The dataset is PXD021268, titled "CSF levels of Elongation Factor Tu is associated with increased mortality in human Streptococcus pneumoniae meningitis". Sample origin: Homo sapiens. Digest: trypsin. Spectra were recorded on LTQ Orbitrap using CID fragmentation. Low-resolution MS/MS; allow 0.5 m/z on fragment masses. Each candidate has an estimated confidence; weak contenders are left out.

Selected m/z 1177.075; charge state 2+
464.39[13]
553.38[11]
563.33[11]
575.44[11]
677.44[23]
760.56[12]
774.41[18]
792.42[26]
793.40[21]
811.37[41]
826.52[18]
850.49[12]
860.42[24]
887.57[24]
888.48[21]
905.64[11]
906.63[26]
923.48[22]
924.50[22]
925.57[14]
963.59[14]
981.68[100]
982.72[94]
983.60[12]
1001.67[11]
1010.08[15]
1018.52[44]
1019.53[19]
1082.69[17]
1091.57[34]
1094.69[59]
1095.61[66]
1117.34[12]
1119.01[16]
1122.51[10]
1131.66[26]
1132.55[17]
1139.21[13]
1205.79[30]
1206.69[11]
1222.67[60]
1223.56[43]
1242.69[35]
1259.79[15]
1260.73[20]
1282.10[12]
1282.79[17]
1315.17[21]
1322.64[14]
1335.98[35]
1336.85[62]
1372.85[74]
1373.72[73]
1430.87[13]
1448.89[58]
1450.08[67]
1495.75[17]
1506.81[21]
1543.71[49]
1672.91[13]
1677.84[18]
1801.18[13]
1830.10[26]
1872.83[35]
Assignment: [Carbamidomethyl]-DYNLNDILLQLGIEEAFTSK
Match probability: 0.50
Competing matches: D[Carbamidomethyl]YNLNDILLQLGIEEAFTSK (0.20); DYNLND[Carbamidomethyl]ILLQLGIEEAFTSK (0.05); something unlisted (0.25)
Precursor neutral mass: 2352.135 Da
Annotated peaks under the best match: 464.39: y4-18, 553.38: y5, 563.33: b4, 677.44: b5, 774.41: b6-18, 792.42: b6, 811.37: y7, 887.57: b7-18, 905.64: b7, 906.63: y8-18, 963.59: y9-18, 981.68: y9, 1001.67: b8-17, 1018.52: b8, 1019.53: b8 isotope, 1091.57: y19^2, 1094.69: y10, 1131.66: b9, 1132.55: b9 isotope, 1222.67: y11, 1223.56: y11 isotope, 1242.69: b10-17, 1259.79: b10, 1335.98: y12, 1372.85: b11, 1373.72: b11 isotope, 1430.87: y13-18, 1448.89: y13, 1801.18: b15